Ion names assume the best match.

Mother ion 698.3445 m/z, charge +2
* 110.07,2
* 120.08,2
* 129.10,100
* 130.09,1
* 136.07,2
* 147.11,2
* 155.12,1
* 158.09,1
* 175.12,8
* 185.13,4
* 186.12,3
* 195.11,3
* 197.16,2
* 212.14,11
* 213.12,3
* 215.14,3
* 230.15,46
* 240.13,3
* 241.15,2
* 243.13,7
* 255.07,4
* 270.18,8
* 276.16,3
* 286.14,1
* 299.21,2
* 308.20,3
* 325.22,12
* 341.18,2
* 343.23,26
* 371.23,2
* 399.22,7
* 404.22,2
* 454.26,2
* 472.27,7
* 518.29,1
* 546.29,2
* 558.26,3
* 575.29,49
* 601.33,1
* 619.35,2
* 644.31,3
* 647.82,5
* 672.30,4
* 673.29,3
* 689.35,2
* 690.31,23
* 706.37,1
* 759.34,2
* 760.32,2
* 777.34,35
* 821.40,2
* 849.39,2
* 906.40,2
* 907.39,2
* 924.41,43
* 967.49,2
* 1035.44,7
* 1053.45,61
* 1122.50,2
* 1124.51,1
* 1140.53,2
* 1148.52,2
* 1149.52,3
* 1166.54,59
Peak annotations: 175.12: y1, 276.16: y2, 404.22: y3, 575.29: y5, 690.31: y6, 777.34: y7, 924.41: y8, 1053.45: y9, 1166.54: y10, 647.82: y11^2, 230.15: b2, 343.23: b3, 472.27: b4, 619.35: b5, 706.37: b6, 821.40: b7, 158.09: y1-NH3, 558.26: y5-NH3, 672.30: y6-H2O, 673.29: y6-NH3, 759.34: y7-H2O, 760.32: y7-NH3, 906.40: y8-H2O, 907.39: y8-NH3, 1035.44: y9-H2O, 1148.52: y10-H2O, 1149.52: y10-NH3, 212.14: b2-H2O, 213.12: b2-NH3, 325.22: b3-H2O, 454.26: b4-H2O, 601.33: b5-H2O, 215.14: IE-CO internal, 243.13: IE internal, 371.23: KIE internal, 120.08: Imm-F
Match: TKIEFSN[Deamidated]GNQTR
Estimated confidence: 99%
Modified residues: deamidation on N7 | Error: -3.3 ppm | Explained intensity: 73% | Order not shown by the fragments: G8-N9

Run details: Digestion: trypsin. Acquired on Orbitrap Exploris 480 with HCD.